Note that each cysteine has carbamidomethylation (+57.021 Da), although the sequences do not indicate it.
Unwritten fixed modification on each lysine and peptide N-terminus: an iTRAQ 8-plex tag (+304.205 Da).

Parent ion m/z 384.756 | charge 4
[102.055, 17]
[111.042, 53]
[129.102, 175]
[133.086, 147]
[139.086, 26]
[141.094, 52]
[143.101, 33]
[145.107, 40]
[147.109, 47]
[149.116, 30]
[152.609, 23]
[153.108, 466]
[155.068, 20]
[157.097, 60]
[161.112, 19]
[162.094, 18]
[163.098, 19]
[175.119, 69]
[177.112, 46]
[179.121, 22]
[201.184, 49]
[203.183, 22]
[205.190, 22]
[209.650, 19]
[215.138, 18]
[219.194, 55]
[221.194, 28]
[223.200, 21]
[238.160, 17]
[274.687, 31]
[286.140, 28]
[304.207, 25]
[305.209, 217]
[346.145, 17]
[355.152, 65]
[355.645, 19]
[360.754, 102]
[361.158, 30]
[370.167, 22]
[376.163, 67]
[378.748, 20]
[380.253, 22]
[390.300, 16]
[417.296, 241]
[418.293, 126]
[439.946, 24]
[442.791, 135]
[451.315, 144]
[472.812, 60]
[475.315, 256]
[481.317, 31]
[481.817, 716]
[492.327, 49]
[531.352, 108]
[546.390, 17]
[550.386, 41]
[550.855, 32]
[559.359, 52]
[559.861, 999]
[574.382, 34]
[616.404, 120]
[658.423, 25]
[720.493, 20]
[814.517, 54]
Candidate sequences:
1. IGVEIIKR [confident, 99%]
Elemental formula: C56[13C]14H126N18[15N]2O17; Matched intensity: 59%; Protein: Mitochondria-targeted chaperonin (CPN60_1, B7FQ72); Position in protein: 465-472
Fragment annotation:
ion	m/z
imm E	102.06
internal-GV-CO	129.10
internal-GV	157.10
y1	175.12
internal-GVE	286.14
whole tag	305.21
y3++	360.75
precursor-H2O++++	380.25
a1	390.30
y4++	417.30
b1	418.29
y5-H2O++	472.81
b2	475.32
y5++	481.82
y6++	531.35
a3	546.39
y7-H2O++	550.86
y7++	559.86
b3	574.38
y3	720.49

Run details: The sample is from Phaeodactylum tricornutum. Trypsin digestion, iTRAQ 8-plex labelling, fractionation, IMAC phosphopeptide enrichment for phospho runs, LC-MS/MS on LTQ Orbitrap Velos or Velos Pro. Experimental condition: material: cells. Digestion was done with trypsin. Data were collected on LTQ Orbitrap Velos.